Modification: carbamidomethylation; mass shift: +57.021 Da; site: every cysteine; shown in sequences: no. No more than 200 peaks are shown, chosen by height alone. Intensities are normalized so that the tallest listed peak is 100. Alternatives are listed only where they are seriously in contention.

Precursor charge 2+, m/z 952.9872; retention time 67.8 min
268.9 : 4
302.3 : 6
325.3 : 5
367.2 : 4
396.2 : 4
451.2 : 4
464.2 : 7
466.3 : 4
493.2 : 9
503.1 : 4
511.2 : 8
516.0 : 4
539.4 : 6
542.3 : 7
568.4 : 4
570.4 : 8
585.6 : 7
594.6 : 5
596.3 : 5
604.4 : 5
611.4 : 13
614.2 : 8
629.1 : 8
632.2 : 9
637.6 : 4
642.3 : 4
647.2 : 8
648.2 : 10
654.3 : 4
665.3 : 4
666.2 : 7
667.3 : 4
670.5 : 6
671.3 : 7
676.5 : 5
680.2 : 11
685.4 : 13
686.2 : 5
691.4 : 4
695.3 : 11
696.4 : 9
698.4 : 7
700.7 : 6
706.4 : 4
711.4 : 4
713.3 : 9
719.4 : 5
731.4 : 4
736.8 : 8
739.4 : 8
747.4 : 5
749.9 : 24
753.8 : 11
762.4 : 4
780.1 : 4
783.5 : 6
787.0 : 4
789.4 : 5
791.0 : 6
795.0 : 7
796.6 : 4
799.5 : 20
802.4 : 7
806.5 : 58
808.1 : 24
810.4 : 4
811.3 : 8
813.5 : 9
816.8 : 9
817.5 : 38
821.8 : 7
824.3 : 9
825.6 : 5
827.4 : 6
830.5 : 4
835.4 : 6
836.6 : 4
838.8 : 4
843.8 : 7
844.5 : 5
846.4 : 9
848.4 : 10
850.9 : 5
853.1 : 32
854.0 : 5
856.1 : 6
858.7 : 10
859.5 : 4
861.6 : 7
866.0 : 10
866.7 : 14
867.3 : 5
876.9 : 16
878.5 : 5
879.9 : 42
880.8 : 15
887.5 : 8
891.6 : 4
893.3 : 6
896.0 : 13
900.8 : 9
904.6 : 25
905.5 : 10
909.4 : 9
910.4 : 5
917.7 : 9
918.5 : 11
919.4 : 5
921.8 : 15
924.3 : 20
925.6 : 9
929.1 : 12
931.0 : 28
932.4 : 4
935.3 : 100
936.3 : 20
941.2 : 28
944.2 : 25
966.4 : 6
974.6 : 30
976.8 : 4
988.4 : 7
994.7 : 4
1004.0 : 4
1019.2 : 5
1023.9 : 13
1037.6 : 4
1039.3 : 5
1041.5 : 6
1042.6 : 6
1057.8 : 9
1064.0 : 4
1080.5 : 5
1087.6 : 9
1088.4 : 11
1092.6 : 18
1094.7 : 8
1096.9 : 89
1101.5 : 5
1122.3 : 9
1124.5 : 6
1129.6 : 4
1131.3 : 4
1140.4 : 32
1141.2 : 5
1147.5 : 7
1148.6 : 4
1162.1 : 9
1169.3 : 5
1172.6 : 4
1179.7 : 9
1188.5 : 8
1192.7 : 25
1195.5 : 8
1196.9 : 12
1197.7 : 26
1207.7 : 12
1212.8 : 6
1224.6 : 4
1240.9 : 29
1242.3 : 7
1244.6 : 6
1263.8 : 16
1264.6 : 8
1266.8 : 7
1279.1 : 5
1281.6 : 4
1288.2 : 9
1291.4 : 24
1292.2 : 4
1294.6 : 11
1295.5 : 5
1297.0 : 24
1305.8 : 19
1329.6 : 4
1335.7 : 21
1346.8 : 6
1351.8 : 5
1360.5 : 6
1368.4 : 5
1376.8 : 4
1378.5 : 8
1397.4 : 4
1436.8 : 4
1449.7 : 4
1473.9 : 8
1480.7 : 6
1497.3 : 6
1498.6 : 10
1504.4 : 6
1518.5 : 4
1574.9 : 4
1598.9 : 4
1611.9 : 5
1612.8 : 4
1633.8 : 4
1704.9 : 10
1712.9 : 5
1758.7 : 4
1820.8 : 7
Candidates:
  TVTMHKDSTGHVGFIFK	99%
Elemental formula: C86H133N23O24S | Monoisotopic mass: 1903.9615 Da | Precursor error: -0.8 ppm | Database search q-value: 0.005 | Neutral mass: 1903.960 Da
Assigned peaks:
- 302.3: b3+
- 542.3: a5+
- 570.4: b5+
- 611.4: y5+
- 670.5: a6+
- 680.2: b6-H2O+
- 698.4: b6+
- 806.5: b15++
- 813.5: b7+
- 830.5: y7-NH3+
- 853.1: y15++
- 879.9: b16++
- 887.5: y8-NH3+
- 904.6: y8+
- 905.5: y8+ M+1
- 944.2: parent-H2O++
- 1041.5: b10-NH3+
- 1092.6: y10+
- 1195.5: b11+
- 1207.7: y11+
- 1294.6: b12+
- 1295.5: b12+ M+1
- 1335.7: y12+
- 1351.8: b13+
- 1480.7: b14-H2O+
- 1498.6: b14+
- 1611.9: b15+
- 1612.8: b15+ M+1
- 1704.9: y15+
- 1758.7: b16+

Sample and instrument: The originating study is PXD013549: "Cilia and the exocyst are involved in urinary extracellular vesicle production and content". The sample was prepared from Canis lupus familiaris. The sample: strain: MDCK; material: extracellular vesicles from conditioned medium; medium: MEM with 5% exosome-depleted FBS; extract: ultracentrifugation pellet, tryptic digest. Proteins were proteolysed with trypsin. Tandem mass spectra were obtained on LTQ Orbitrap Elite. Fragment masses are of low resolution, good to about 0.5 m/z.